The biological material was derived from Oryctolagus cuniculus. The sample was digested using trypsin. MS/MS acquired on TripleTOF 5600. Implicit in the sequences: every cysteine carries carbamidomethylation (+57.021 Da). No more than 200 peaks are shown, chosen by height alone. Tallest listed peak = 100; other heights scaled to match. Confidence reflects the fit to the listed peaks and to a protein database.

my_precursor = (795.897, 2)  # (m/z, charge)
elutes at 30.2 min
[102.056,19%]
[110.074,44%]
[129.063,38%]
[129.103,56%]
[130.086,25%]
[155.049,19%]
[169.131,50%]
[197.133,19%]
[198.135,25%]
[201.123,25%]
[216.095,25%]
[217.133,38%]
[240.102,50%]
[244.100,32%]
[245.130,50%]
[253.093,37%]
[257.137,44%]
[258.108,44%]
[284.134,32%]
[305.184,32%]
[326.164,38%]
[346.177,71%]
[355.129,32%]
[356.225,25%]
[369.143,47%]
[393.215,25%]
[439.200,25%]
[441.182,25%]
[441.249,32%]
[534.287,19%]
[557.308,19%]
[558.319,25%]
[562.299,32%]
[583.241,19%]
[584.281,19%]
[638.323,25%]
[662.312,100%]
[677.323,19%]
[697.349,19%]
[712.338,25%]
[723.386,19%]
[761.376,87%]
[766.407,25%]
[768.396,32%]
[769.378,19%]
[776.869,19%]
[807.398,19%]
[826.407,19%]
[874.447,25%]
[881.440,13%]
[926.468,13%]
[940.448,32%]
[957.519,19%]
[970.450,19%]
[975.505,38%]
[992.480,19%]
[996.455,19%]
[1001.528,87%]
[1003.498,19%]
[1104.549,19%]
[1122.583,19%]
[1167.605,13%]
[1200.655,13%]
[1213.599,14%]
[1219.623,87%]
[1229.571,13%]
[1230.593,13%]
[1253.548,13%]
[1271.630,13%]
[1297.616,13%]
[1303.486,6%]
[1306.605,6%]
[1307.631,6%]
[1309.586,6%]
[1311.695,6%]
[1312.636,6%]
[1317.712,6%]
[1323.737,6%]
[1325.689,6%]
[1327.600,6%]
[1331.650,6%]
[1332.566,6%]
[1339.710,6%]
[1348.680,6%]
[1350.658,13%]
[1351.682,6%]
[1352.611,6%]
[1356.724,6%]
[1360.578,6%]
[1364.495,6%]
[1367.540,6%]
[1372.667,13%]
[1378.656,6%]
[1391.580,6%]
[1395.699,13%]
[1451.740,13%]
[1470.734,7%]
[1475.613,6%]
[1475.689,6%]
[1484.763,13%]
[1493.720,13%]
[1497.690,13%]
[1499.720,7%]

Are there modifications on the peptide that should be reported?
No modification to report.

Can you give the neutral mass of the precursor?
1589.779 Da, the result of (m/z minus 1.00728) times 2.

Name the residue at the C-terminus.
K = lysine.

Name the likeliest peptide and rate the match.
AGNEPFTIVNENTGK, 0.90

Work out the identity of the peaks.
662.312 -> y6; 761.376 -> y7; 1219.623 -> y11; 346.177 -> int(PFT); 129.103 -> y1-H2O; 129.063 -> b2; 975.505 -> y9; 305.184 -> y3; 355.129 -> b4-NH3; 130.086 -> y1-NH3; 874.447 -> y8; 102.056 -> imm. E; 957.519 -> y9-H2O; 1104.549 -> y10-H2O; 1122.583 -> y10; 1331.650 -> y12-NH3; 1348.680 -> y12

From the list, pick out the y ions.
y3, y6, y7, y8, y9, y10, y11 and y12.

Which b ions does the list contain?
b2.

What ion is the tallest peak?
The peak at m/z 662.312 comes from y6, that is, the last 6 residues (NENTGK), charge 1+.